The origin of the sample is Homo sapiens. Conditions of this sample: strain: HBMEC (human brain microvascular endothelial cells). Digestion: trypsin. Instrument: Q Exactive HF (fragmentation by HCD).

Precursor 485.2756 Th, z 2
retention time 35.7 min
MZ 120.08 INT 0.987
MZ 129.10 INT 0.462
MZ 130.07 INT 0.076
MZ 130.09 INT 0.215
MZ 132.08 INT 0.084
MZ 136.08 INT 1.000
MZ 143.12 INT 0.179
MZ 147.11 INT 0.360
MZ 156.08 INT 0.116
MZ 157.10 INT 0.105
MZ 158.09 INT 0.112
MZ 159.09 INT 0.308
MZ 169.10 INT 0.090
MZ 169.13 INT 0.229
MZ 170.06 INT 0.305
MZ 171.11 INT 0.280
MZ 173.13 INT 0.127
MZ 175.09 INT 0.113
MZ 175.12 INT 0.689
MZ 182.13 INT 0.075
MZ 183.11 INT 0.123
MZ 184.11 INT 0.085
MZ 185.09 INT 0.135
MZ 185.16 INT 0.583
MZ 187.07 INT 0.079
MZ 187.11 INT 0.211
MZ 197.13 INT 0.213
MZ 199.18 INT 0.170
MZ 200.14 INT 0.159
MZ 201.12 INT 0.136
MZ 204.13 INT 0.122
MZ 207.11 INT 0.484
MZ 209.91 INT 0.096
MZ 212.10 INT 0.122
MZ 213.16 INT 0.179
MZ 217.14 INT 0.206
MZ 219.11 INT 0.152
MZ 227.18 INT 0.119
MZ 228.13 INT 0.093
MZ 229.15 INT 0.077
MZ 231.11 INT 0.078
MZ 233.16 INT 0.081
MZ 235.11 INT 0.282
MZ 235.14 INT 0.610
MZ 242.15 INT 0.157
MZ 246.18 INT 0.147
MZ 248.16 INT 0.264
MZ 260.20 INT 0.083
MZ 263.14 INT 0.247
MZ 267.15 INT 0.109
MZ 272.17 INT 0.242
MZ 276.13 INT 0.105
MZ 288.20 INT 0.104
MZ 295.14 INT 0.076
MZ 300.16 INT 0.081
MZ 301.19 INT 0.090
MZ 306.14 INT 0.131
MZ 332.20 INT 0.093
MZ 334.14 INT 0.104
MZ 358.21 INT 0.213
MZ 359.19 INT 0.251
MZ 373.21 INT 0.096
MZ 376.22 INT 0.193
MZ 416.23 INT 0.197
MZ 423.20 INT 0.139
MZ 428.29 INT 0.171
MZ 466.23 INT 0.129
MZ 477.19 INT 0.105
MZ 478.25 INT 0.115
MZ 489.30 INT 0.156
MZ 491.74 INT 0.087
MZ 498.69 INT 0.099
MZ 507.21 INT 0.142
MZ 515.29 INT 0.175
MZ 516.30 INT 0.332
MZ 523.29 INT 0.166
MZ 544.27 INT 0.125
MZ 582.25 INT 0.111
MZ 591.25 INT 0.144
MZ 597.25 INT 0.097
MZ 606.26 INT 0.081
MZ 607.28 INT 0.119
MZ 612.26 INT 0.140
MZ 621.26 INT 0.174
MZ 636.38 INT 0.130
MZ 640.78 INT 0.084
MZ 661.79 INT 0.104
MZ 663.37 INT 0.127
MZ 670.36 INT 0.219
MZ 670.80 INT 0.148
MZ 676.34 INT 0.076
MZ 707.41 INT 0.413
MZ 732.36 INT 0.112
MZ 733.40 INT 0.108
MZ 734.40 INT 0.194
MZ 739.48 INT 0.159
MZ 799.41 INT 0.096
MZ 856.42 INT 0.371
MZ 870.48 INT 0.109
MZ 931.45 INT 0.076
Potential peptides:
* VYAFLQTK (confident, 99%)
PTMs: none
Theoretical neutral mass: 968.5331 Da
Intensity explained: 30%
Backbone bonds with an ion: 7 of 7
From protein: GTP:AMP phosphotransferase AK3, mitochondrial (AK3, Q9UIJ7)
Location: 208-215
Peptide ends: one end was not made by the enzyme
Stretches of unproven order: none
Interpreted peaks: 136.08 Imm-Y | 120.08 Imm-F | 235.14 a2 | 129.10 y1-H2O | 707.41 y6 | 147.11 y1 | 248.16 y2 | 359.19 y3-NH3 | 263.14 b2 | 130.09 y1-NH3 | 358.21 y3-H2O | 376.22 y3 | 489.30 y4 | 636.38 y5 | 870.48 y7 | 332.20 int(AFL)